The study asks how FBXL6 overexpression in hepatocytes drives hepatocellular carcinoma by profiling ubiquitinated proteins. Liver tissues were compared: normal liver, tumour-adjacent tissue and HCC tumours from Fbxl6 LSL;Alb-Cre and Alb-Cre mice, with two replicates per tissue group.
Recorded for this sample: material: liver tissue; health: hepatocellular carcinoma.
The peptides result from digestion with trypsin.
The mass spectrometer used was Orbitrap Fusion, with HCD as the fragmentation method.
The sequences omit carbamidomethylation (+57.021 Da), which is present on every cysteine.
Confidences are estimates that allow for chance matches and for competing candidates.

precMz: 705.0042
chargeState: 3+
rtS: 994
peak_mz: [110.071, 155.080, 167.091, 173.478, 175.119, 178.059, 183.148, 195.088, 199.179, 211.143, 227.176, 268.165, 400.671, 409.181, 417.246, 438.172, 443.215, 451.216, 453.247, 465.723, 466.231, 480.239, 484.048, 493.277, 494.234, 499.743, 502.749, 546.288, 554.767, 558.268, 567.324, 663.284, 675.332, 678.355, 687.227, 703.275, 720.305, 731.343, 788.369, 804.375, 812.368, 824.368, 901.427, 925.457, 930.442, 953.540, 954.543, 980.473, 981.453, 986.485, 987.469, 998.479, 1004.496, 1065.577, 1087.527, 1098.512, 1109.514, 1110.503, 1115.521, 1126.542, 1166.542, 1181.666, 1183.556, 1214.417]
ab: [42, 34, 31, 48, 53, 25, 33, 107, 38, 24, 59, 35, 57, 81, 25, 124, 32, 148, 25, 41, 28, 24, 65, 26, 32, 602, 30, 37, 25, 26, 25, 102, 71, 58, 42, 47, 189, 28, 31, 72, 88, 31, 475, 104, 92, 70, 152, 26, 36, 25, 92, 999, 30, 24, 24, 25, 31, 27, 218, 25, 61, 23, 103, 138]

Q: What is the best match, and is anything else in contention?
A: GGGHEPQGPLGQPPEEELER
Posterior probability: 99%

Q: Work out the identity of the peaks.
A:
110.071 Imm-H
155.080 internal-GP
167.091 internal-GH-CO
175.119 y1
183.148 internal-PL-CO
195.088 internal-GH
211.143 internal-PL
268.165 internal-GPL
400.671 b9-NH3^2
409.181 b9^2
417.246 y3
438.172 b5
451.216 y7^2
465.723 b10^2
493.277 internal-PQGPL
494.234 b11^2
499.743 y8^2
546.288 y4
554.767 y9-H2O^2
558.268 b12^2
663.284 b7
675.332 y5
703.275 b8-NH3
720.305 b8
804.375 y6
901.427 y7
930.442 b10
980.473 y8-H2O
981.453 y8-NH3
987.469 b11
998.479 y8
1087.527 a12
1109.514 y9-NH3
1115.521 b12
1126.542 y9
1166.542 y10-NH3
1183.556 y10

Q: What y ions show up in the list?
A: y1, y3, y4, y5, y6, y7, y8, y9 and y10.

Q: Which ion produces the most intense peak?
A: That's y8 at m/z 998.479, in other words the last 8 residues (PPEEELER), charge 1+.

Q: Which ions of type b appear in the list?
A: b5, b7, b8, b9, b10, b11 and b12.

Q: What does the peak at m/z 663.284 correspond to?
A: The peak at m/z 663.284 is assigned to b7, which represents the first 7 residues (GGGHEPQ), charge 1+.